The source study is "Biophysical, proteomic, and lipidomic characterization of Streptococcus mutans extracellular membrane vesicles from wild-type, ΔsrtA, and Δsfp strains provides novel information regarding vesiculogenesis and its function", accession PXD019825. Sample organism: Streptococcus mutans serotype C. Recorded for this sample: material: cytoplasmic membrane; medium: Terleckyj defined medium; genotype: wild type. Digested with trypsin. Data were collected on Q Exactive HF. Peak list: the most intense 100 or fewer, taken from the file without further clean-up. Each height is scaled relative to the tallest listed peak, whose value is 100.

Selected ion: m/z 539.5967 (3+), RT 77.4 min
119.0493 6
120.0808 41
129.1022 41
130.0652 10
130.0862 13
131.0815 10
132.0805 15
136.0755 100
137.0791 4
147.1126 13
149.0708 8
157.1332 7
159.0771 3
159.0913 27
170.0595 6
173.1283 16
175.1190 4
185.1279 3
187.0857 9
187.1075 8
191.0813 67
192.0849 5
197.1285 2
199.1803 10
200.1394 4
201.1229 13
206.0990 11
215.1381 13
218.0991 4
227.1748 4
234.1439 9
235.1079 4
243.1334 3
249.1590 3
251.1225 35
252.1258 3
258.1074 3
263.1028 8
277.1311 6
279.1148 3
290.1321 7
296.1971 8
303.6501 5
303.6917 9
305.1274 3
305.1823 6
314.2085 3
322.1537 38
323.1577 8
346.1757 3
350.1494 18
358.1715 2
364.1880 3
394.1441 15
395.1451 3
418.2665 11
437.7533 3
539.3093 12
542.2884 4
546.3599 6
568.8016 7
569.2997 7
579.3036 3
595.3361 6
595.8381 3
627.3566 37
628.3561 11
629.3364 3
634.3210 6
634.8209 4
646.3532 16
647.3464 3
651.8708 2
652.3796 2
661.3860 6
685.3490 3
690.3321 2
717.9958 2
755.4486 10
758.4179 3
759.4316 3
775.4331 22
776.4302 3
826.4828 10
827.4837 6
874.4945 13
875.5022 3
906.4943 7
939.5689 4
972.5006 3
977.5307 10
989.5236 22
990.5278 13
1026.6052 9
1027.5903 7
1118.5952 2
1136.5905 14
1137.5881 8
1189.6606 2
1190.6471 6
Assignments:
* 147.1126 = y_1 +K
* 234.1439 = y_2 +S
* 305.1823 = y_3 +A
* 418.2665 = y_4 +L
* 546.3599 = y_5 +K
* 661.3860 = y_6 +D
* 775.4331 = y_7 +N
* 874.4945 = y_8 +V
* 437.7533 = y_8(2+)
* 989.5236 = y_9 +D
* 1136.5905 = y_10 +F
* 568.8016 = y_10(2+)
* 634.3210 = y_11(2+) +M
* 350.1494 = b_2 +YW
* 129.1022 = y_1-H2O
* 130.0862 = y_1-NH3
* 201.1229 = y_4-NH3(2+)
* 972.5006 = y_9-NH3
* 322.1537 = a_2
* 131.0815 = internal-AS-CO
* 157.1332 = internal-LA-CO
* 159.0771 = internal-AS
* 185.1279 = internal-LA
* 235.1079 = internal-FD-CO
* 251.1225 = internal-MF-CO
* 263.1028 = internal-FD
* 279.1148 = internal-MF
* 358.1715 = internal-NDK
* 394.1441 = internal-MFD
* 120.0808 = Imm-F
* 136.0755 = Imm-Y
* 159.0913 = Imm-W
* 137.0791 = Imm-Y isotope
* 252.1258 = internal-MF-CO isotope
* 323.1577 = a_2 isotope
* 395.1451 = internal-MFD isotope
* 569.2997 = y_10(2+) isotope
* 634.8209 = y_11(2+) isotope
* 776.4302 = y_7 isotope
* 875.5022 = y_8 isotope
* 990.5278 = y_9 isotope
* 1137.5881 = y_10 isotope
Leading candidate: YWMFDVNDKLASK
Assignment confidence: high, 99%
Lower-ranked matches: none found
Mods: none
Molecular formula: C75H109N17O21S
Calculated mass: 1615.7705 Da
Matched intensity: 56%
Backbone bonds with an ion: 11 of 12
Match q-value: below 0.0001
Protein: DUF4430 domain-containing protein (IGS65_004505, A0AAX1K5N0)
Measured neutral mass: 1615.768 Da
Order not fixed by the main ion series: Y1-W2